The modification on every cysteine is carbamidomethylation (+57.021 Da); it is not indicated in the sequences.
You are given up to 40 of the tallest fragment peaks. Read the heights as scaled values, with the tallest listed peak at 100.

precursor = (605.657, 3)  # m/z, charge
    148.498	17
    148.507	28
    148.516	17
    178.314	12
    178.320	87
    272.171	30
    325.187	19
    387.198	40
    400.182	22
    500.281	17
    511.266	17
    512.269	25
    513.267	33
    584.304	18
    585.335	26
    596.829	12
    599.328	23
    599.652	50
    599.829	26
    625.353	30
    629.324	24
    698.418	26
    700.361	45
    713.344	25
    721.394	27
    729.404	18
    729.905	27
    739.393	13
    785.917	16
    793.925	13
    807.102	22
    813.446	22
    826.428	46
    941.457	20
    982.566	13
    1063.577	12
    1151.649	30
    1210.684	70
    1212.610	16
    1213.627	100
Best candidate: EVEFIAQAFQLIHGGR [0.60] or anything else [0.40]
Peak identities: 599.328 (y11++), 599.652 (precursor-H2O+++), 599.829 (y11++ M+1), 721.394 (z13++), 729.404 (y13++), 729.905 (y13++ M+1), 785.917 (z14++), 793.925 (y14++)

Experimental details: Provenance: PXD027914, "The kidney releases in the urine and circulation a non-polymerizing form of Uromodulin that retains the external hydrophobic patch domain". Conditions of this sample: organism: Homo sapiens; method: Orbitrap Fusion Lumos, trypsin digest, EThcD. Enzyme: trypsin. Fragmentation used: EThcD.